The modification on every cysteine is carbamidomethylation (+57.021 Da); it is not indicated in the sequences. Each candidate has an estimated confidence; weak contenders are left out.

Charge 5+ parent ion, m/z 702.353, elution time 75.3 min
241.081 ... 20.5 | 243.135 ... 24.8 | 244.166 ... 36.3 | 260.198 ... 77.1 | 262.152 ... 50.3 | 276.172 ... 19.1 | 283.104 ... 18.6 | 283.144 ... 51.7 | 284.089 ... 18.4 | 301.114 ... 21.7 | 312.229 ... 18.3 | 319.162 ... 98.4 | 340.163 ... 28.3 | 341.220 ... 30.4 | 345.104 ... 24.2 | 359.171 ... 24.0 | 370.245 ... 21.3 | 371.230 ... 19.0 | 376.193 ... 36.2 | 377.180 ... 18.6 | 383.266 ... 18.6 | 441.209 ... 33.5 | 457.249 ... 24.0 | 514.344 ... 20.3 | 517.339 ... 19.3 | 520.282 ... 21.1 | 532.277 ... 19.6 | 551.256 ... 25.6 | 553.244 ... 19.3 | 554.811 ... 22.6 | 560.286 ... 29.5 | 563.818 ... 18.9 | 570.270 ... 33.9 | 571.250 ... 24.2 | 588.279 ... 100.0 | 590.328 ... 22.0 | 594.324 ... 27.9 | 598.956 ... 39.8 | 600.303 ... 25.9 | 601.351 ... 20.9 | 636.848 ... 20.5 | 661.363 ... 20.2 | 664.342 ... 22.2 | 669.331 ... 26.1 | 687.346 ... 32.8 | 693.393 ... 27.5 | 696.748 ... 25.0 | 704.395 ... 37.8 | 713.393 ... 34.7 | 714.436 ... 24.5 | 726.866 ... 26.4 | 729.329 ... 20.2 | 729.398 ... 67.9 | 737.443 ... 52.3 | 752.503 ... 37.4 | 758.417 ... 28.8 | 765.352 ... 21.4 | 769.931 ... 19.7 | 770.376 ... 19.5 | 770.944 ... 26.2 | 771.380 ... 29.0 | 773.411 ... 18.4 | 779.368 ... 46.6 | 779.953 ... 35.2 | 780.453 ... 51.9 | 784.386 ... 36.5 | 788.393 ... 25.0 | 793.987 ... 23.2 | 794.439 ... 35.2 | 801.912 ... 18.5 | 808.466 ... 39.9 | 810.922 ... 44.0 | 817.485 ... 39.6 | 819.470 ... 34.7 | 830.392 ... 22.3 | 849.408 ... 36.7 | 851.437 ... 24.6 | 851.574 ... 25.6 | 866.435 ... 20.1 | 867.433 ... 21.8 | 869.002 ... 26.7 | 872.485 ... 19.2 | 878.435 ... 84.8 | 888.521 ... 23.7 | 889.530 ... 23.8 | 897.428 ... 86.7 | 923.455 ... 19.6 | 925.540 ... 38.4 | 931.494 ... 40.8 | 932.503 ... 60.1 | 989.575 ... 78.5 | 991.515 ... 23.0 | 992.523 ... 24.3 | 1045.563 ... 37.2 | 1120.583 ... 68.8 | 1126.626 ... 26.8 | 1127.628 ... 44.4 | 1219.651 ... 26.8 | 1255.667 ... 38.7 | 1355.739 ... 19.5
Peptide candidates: {"TPAGNFVTLEEGKGDLEEYGQDLLHTVFKN[+0.9840]GK": 0.85, "none of these": 0.15}
Monoisotopic mass: 3506.7205 Da
Backbone bonds with an ion: 12 of 31
Protein match: Nicotinamide phosphoribosyltransferase (NAMPT, P43490)
Observed mass: 3506.729 Da
What each peak is: {"301.114": "int(GQD)", "319.162": "y3", "340.163": "int(PAGN)", "441.209": "b5", "457.249": "y8-H2O++", "560.286": "a6", "570.270": "b6-H2O", "571.250": "b6-NH3", "588.279": "b6", "594.324": "y5", "636.848": "y11++", "669.331": "b7-H2O", "687.346": "b7", "693.393": "y6", "729.398": "y13++", "770.376": "b8-H2O", "788.393": "b8", "794.439": "y7", "801.912": "y14-H2O++", "810.922": "y14++", "866.435": "y15-H2O++", "931.494": "y8", "1255.667": "y11-NH3"}

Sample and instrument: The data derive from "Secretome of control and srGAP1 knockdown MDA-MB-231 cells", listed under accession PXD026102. Organism: Homo sapiens. Conditions of this sample: strain: MDA-MB-231; material: conditioned medium (secretome); health: breast cancer; time: 48 h conditioning. For digestion, trypsin was used. Instrument: Q Exactive HF.